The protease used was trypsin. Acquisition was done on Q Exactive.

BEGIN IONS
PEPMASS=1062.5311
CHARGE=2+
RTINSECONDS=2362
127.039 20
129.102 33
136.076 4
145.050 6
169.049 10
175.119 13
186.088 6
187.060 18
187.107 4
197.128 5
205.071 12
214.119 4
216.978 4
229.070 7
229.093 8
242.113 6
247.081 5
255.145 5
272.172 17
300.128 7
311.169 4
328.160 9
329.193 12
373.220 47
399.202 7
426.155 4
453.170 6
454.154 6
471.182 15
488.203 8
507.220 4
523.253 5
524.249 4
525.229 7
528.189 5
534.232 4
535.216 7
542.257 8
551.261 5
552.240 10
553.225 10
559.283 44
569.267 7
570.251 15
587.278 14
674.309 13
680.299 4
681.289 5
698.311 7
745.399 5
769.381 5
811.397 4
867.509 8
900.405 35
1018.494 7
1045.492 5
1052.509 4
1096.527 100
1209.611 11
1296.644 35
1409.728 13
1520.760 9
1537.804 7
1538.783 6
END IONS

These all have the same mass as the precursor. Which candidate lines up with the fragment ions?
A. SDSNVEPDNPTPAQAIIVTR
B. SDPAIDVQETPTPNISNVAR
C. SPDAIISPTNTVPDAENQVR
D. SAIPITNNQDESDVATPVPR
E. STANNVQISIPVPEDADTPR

E

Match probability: 0.99
Interpreted peaks:
1096.527 → y10
373.220 → y3
559.283 → y5
1296.644 → y12
900.405 → y8
272.172 → y2
570.251 → b6-17
471.182 → b5-17
587.278 → b6
674.309 → y6
1409.728 → y13
175.119 → y1
1209.611 → y11
1520.760 → y14-17
328.160 → internal NNV
542.257 → y5-17
229.093 → internal NN
698.311 → b7-17
569.267 → b6-18
300.128 → internal ANN
242.113 → b3-18
186.088 → internal AN
197.128 → internal PV
255.145 → y2-17
811.397 → b8-17
214.119 → internal NV